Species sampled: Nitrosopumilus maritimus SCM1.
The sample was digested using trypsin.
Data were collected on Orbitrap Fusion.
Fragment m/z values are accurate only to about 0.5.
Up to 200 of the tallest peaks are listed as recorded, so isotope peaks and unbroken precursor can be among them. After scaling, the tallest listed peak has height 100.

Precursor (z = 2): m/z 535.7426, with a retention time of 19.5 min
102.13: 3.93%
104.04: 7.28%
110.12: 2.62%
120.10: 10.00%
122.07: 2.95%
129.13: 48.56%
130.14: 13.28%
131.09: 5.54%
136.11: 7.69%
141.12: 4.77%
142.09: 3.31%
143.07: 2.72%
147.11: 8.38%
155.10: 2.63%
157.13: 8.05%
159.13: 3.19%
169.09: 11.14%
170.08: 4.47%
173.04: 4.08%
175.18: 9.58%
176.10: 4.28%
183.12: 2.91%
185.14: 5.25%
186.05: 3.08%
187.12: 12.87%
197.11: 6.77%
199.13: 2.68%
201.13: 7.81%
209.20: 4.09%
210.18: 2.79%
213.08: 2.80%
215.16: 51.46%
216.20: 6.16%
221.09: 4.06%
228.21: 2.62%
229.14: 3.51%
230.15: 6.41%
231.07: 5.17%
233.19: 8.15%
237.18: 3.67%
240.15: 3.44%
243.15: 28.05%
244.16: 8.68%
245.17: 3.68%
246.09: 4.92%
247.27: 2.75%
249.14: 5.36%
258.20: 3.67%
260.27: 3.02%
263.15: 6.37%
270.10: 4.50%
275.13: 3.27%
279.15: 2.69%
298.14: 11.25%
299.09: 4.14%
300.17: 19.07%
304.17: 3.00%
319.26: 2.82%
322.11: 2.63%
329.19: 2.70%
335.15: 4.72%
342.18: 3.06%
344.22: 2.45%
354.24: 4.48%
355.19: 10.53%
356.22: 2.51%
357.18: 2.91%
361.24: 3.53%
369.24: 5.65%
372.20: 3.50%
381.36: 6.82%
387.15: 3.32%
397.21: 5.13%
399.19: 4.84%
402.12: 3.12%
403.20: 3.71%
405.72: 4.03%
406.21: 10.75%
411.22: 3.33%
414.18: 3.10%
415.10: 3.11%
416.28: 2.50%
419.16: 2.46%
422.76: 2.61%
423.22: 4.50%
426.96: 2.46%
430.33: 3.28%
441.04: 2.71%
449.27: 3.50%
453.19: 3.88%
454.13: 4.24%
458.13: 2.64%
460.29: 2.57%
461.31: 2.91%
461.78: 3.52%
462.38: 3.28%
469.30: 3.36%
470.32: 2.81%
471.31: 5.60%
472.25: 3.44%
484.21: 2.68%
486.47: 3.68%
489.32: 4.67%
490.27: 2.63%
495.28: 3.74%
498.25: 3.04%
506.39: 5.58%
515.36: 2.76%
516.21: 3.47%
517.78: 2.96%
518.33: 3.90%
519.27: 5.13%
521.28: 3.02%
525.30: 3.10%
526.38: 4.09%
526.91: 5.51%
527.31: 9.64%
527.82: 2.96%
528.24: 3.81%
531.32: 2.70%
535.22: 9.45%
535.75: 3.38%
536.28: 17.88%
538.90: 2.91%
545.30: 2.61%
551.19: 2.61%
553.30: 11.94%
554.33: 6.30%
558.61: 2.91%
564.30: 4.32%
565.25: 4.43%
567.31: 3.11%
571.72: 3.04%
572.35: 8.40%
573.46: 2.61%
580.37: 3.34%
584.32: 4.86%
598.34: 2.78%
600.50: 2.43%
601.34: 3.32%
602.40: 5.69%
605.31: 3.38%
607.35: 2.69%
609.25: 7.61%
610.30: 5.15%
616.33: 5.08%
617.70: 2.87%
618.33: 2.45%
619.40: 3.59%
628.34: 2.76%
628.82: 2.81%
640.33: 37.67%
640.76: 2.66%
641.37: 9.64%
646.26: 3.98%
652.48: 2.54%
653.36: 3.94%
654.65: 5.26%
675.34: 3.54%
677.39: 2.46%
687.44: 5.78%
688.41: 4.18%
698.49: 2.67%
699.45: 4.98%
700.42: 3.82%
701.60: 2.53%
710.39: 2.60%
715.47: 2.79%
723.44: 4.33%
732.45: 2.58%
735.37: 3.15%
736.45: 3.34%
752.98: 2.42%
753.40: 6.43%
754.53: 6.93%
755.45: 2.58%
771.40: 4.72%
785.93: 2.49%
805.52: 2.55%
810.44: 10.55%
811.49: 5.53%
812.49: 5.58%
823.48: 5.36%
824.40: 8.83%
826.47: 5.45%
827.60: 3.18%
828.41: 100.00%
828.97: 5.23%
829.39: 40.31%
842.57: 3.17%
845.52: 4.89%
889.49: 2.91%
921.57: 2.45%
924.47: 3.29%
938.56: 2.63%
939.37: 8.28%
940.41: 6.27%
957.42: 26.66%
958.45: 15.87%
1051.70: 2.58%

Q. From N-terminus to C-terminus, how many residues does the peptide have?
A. Peptide length = 9 residues.

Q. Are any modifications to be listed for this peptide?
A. Yes, specifically carbamidomethylation on C8.

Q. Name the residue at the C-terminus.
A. It is arginine (R).

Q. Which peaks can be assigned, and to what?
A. 175.18: y1 +R; 335.15: y2 +C(+57.02); 406.21: y3 +A; 553.30: y4 +F; 640.33: y5 +S; 771.40: y6 +M; 828.41: y7 +G; 957.42: y8 +E; 243.15: b2 +LE; 300.17: b3 +G; 518.33: b5 +MS; 736.45: b7 +FA; 157.13: y1-H2O; 810.44: y7-H2O; 939.37: y8-H2O; 215.16: a2; 104.04: imm. M; 120.10: imm. F; 811.49: y7-H2O+i; 958.45: y8+i

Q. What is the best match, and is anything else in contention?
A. LEGMSFAC(+57.02)R [0.99]

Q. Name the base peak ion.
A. The ion y7 gives the peak at m/z 828.41; it corresponds to the last 7 residues (GMSFACR), charge 1+.

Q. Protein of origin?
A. Peptidase M50 (Nmar_0291, A9A403), residues 49 to 57.

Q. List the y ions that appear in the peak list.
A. y1, y2, y3, y4, y5, y6, y7 and y8.

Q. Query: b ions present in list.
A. b2, b3, b5 and b7.